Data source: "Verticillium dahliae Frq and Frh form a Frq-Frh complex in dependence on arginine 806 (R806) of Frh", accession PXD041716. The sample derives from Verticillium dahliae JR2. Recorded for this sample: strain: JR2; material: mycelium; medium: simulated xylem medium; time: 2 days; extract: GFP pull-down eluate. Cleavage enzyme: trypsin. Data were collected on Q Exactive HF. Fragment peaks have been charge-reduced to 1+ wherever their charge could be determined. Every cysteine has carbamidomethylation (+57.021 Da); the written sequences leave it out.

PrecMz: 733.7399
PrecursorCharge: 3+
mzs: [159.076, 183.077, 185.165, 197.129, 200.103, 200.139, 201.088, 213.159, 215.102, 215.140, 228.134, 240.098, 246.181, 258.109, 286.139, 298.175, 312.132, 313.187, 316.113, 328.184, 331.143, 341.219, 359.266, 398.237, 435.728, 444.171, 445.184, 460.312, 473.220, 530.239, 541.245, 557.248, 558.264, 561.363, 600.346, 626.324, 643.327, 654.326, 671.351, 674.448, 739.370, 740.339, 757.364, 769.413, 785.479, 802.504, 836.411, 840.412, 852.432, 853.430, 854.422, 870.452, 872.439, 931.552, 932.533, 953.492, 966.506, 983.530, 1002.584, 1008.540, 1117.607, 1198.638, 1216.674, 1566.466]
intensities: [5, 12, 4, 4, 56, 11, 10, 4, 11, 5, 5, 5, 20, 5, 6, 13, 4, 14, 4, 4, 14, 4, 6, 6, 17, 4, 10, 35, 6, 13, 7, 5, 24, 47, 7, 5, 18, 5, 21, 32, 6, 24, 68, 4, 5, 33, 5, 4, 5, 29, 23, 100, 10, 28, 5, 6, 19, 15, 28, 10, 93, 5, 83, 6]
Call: AQICGLNLIVDAEQLTTLVK
How sure: very high
Calculated mass: 2198.1981 Da | Precursor mass error: -0.1 ppm | Intensity explained: 82% | Cleavages seen: 17 of 19 | Protein: Clathrin heavy chain (BJF96_g10103, A0A2J8E1J3) | Protein positions: 1276-1295 | Protein's organism: Verticillium dahliae | Specificity: one end was not made by the enzyme | Order not fixed by the main ion series: A1-Q2, V19-K20
Marked peaks: b2-NH3+ 183.08, int IV-CO 185.17, int LT-H2O 197.13, b2+ 200.10, int LN-CO 200.14, int AE 201.09, int IV 213.16, int VD 215.10, int LT 215.14, int LN 228.13, int EQ-H2O 240.10, y2+ 246.18, int EQ 258.11, int VDA 286.14, b3+ 313.19, int DAE 316.11, int IVD 328.18, int ICG 331.14, int LNL 341.22, y3+ 359.27, int GLNL 398.24, int DAEQ 444.17, int CGLN 445.18, y4+ 460.31, b4+ 473.22, b5+ 530.24, y5+ 561.36, b6+ 643.33, y6+ 674.45, b7-NH3+ 740.34, b7+ 757.36, y7-NH3+ 785.48, y7+ 802.50, b8-H2O+ 852.43, b8-NH3+ 853.43, b8+ 870.45, y8+ 931.55, b9-NH3+ 966.51, b9+ 983.53, y9+ 1002.58, y10+ 1117.61, y11+ 1216.67